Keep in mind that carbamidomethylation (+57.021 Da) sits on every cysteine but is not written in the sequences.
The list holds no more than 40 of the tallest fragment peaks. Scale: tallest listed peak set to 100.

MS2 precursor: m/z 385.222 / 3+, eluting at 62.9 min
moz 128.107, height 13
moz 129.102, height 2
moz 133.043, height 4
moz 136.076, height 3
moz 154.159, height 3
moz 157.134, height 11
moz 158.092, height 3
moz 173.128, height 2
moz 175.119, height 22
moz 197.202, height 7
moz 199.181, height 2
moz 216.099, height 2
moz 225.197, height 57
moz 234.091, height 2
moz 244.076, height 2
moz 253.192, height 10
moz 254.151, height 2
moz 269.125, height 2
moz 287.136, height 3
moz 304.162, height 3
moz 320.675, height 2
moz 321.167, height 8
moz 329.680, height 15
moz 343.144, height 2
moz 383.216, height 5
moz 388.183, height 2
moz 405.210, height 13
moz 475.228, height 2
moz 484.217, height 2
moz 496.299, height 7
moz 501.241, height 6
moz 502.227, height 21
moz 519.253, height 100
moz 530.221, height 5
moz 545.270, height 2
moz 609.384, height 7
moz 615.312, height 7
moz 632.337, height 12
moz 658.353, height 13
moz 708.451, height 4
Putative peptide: ALCTVLLAHR
Match confidence: very high
PTMs: only the fixed ones; Elemental formula: C50H88N16O13S; Bonds covered: 5 of 9; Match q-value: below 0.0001; From protein: Nuclear pore protein (101742073, A0A8R1WQE3); Protein's organism: Bombyx mori; Neutral mass: 1152.644 Da; Residues whose order the peaks leave open: A1-T4, A8-H9
Interpreted peaks: 175.119 = y1 | 658.353 = b6 | 157.134 = a2 | 609.384 = y5 | 496.299 = y4 | 383.216 = y3 | 708.451 = y6 | 133.043 = imm(C(cam)) | 158.092 = y1-NH3 | 545.270 = b5

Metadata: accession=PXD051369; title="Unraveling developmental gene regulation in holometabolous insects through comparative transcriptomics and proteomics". Species sampled: Bombyx mori. The sample: material: whole animal; time: pupa, day 3 post-pupation; stage: pupa. The peptides result from digestion with trypsin. Instrument: Orbitrap Exploris 480 (fragmentation by HCD).